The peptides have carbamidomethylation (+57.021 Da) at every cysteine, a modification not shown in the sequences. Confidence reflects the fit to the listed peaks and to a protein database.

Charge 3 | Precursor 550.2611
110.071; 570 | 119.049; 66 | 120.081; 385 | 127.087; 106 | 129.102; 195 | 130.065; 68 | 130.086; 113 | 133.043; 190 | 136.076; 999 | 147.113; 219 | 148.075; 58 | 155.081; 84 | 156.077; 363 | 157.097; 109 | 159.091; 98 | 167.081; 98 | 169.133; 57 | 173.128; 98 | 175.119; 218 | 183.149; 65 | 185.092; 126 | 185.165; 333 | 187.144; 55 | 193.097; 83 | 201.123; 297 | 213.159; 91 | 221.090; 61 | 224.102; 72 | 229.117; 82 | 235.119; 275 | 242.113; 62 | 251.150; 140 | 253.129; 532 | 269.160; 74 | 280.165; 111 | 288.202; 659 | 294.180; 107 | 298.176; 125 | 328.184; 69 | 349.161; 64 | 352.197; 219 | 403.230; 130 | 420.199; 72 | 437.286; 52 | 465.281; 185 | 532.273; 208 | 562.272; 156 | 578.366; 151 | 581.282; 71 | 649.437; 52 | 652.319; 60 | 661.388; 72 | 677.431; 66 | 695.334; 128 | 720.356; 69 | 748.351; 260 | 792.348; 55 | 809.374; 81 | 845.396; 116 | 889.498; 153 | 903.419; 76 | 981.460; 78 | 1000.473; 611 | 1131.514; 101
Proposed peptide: YGPSLMPGGHAAAWPH, very strong, 99%
Theoretical neutral mass: 1647.7616 Da | Precursor mass error: -0.1 ppm | Matched intensity: 41% | Bond coverage: 8 of 15 | Observed mass: 1647.761 Da | Termini: one end was not made by the enzyme | Order taken from the database: Y1-G2, P3-L5, G8-H10, A12-W14
Fragment assignments: {"110.071": "immonium H", "136.076": "immonium Y", "156.077": "y1", "159.091": "immonium W", "193.097": "a2", "221.090": "b2", "224.102": "int. GPS-H2O", "235.119": "y2-H2O", "242.113": "int. GPS", "253.129": "y2", "280.165": "int. PSL-H2O", "298.176": "int. PSL", "349.161": "int. PGGH", "420.199": "int. PGGHA", "581.282": "y5", "652.319": "y6", "903.419": "y9", "1000.473": "y10", "1131.514": "y11"}

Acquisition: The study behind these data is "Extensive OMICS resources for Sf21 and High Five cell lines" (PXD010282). Species listed for the study: Spodoptera frugiperda and Trichoplusia ni. Proteolysis: trypsin. The peak lists were processed by MaxQuant, which moves fragments of known charge to their 1+ m/z.